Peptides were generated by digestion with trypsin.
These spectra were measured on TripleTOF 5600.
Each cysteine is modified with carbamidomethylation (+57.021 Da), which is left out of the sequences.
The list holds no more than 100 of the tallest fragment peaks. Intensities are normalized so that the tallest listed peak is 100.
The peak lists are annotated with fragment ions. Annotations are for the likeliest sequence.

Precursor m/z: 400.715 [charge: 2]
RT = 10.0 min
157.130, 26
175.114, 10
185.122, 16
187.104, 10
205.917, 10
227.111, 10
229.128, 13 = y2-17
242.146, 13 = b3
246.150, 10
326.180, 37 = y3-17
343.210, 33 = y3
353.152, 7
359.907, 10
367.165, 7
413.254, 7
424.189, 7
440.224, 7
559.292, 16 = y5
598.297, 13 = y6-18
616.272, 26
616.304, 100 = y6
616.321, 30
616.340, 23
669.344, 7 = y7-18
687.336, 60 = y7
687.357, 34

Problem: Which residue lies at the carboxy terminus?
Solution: R, that is, arginine.

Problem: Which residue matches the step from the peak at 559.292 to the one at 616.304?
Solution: Observed 57.012, residue mass 57.021, matched to glycine (G).

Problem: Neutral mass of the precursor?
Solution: From (m/z − 1.00728) × 2 we get 799.415 Da.

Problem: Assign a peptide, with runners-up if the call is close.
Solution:
* LAGSEPAR	98%

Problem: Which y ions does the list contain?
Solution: y3, y5, y6 and y7.

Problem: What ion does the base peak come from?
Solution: That's y6 at m/z 616.304, in other words the last 6 residues (GSEPAR), charge 1+.

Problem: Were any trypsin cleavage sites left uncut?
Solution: None were missed.